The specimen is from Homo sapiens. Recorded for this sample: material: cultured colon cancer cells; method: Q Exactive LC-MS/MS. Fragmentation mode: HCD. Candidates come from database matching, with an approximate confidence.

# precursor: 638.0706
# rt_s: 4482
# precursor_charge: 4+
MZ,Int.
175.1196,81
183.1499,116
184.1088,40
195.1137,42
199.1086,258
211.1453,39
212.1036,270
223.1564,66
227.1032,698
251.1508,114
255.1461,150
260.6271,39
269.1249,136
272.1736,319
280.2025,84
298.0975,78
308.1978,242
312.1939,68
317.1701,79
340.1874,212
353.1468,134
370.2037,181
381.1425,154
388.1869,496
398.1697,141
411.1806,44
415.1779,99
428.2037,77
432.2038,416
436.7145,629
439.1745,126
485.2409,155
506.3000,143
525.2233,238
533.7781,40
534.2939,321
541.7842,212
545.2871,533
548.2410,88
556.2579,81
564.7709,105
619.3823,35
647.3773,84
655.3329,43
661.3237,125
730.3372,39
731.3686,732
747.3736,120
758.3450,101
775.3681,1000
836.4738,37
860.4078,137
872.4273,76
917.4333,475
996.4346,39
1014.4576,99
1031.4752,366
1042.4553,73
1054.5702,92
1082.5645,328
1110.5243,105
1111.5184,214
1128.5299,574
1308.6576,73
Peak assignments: 175.1196 [y(1)], 272.1736 [y(2)], 432.2038 [y(3)], 545.2871 [y(4)], 731.3686 [y(5)], 860.4078 [y(6)], 917.4333 [y(7)], 1031.4752 [y(8)], 1128.5299 [y(9)], 564.7709 [y(9) 2+], 251.1508 [b(2)], 548.2410 [b(4)], 661.3237 [b(5)], 775.3681 [b(6)], 388.1869 [b(6) 2+], 872.4273 [b(7)], 436.7145 [b(7) 2+], 485.2409 [b(8) 2+], 1082.5645 [b(9)], 541.7842 [b(9) 2+], 1308.6576 [b(11)], 255.1461 [y(2)-NH3], 415.1779 [y(3)-NH3], 1014.4576 [y(8)-NH3], 1110.5243 [y(9)-H2O], 556.2579 [y(9)-NH3 2+], 370.2037 [b(3)-H2O], 758.3450 [b(6)-NH3], 428.2037 [b(7)-NH3 2+], 223.1564 [a(2)], 747.3736 [a(6)], 1054.5702 [a(9)], 183.1499 [internal-PL-CO], 184.1088 [internal-NP-CO], 195.1137 [internal-PP], 199.1086 [internal-PE-CO], 211.1453 [internal-PL], 212.1036 [internal-NP], 227.1032 [internal-PE], 269.1249 [internal-PNG], 298.0975 [internal-HC(+57.02)], 308.1978 [internal-PPL], 340.1874 [internal-LPE], 398.1697 [internal-PNGE], 411.1806 [internal-IHC(+57.02)], 525.2233 [internal-HC(+57.02)LN], 534.2939 [internal-PPLPE], 647.3773 [internal-PPLPEI]
Ranked matches:
1. HIHC(+57.02)LNPPLPEIPNGEWLC(+57.02)PR [tentative]
2. HLHC(+57.02)LNPPLPEIPNGEWLC(+57.02)PR [tentative]
The sequence fits with Ile and with Leu.
Precursor neutral mass: 2548.253 Da